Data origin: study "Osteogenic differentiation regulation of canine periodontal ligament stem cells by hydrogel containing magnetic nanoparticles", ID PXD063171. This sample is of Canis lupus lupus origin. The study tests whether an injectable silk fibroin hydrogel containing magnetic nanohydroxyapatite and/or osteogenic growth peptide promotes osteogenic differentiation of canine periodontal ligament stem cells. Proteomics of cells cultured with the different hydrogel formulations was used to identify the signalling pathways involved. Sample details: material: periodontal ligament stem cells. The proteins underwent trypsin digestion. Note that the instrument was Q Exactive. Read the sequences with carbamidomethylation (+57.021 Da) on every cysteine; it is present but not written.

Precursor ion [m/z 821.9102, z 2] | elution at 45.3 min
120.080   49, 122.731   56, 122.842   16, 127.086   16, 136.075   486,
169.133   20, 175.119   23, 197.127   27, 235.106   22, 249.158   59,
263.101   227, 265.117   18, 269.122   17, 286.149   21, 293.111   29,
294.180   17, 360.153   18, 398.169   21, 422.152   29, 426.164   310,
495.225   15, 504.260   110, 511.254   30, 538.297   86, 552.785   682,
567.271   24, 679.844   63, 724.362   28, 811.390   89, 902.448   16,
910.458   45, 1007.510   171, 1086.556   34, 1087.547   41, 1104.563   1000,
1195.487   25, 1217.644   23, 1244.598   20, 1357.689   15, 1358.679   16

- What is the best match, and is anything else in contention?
  1. FDYIPPVSADYLSR: 0.99

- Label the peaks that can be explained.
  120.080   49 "imm. F", 122.731   56 "?", 122.842   16 "?", 127.086   16 "?", 136.075   486 "imm. Y",
169.133   20 "PV-CO internal", 175.119   23 "y1", 197.127   27 "PV internal", 235.106   22 "a2", 249.158   59 "?",
263.101   227 "b2", 265.117   18 "?", 269.122   17 "?", 286.149   21 "?", 293.111   29 "?",
294.180   17 "PPV internal", 360.153   18 "?", 398.169   21 "a3", 422.152   29 "?", 426.164   310 "b3",
495.225   15 "?", 504.260   110 "y9^2", 511.254   30 "?", 538.297   86 "y4", 552.785   682 "y10^2",
567.271   24 "PPVSAD internal", 679.844   63 "?", 724.362   28 "y6", 811.390   89 "y7", 902.448   16 "?",
910.458   45 "y8", 1007.510   171 "y9", 1086.556   34 "y10-H2O", 1087.547   41 "?", 1104.563   1000 "y10",
1195.487   25 "?", 1217.644   23 "y11", 1244.598   20 "?", 1357.689   15 "?", 1358.679   16 "?"

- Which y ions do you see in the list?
  y1, y4, y6, y7, y8, y9, y10 and y11.